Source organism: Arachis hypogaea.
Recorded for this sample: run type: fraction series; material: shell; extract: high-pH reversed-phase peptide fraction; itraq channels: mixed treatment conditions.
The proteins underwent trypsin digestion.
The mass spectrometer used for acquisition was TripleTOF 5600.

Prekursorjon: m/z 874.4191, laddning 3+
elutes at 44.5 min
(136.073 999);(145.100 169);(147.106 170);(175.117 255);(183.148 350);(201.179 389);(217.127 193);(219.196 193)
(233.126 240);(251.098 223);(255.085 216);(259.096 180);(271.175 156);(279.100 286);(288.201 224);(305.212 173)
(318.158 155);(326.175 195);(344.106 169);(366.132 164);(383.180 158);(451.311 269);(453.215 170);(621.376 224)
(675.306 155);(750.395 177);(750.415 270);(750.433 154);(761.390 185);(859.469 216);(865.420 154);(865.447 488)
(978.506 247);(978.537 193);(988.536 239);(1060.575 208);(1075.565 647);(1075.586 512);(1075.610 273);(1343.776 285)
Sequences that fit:
- TSGGPFIATSYDYDAPIDEYGIIR: highly likely
Mods: none
Formula: C119H173N27O40
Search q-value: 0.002
Measured neutral mass: 2620.235 Da
Residues the ladder does not order: T1-A15, Y20-I22
Labelled peaks: 136.073 (imm. Y), 1075.586 (y9+), 865.447 (y7+), 750.415 (y6+), 175.117 (y1+), 621.376 (y5+), 288.201 (y2+), 326.175 (PID internal), 978.537 (y8+), 366.132 (SYD internal), 271.175 (y2-NH3+), 675.306 (PIDEYG internal)